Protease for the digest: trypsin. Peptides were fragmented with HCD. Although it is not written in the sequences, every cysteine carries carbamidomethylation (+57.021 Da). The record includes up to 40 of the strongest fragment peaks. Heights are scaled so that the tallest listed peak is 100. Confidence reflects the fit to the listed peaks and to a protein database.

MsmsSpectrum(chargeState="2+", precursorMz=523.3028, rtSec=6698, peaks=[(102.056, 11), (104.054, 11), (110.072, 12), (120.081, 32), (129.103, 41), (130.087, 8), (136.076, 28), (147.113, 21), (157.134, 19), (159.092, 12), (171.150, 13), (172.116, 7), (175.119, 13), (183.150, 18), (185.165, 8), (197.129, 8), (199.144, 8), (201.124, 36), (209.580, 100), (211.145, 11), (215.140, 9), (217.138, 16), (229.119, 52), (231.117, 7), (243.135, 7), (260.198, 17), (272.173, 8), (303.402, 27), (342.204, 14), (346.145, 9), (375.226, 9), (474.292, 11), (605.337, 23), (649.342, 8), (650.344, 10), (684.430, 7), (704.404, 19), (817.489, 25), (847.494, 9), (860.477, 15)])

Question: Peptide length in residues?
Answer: A total of 9 residues.

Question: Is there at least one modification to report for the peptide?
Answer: No modifications to list.

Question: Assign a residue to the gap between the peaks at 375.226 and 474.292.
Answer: A residue mass of 99.068, that of valine (V), matches the observed gap of 99.066.

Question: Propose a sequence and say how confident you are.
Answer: VELVMVDLK [99%]

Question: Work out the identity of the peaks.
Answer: 102.056 [immonium E], 104.054 [immonium M], 129.103 [y1-H2O+], 130.087 [y1-NH3+], 147.113 [y1+], 201.124 [a2+], 229.119 [b2+], 260.198 [y2+], 342.204 [b3+], 346.145 [MVD internal], 375.226 [y3+], 474.292 [y4+], 605.337 [y5+], 704.404 [y6+], 817.489 [y7+]

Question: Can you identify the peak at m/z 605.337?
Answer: Ion y5+ is the peak at m/z 605.337: the last 5 residues (MVDLK), charge 1+.

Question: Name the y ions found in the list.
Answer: y1, y2, y3, y4, y5, y6 and y7.

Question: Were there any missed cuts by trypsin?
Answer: No site was missed.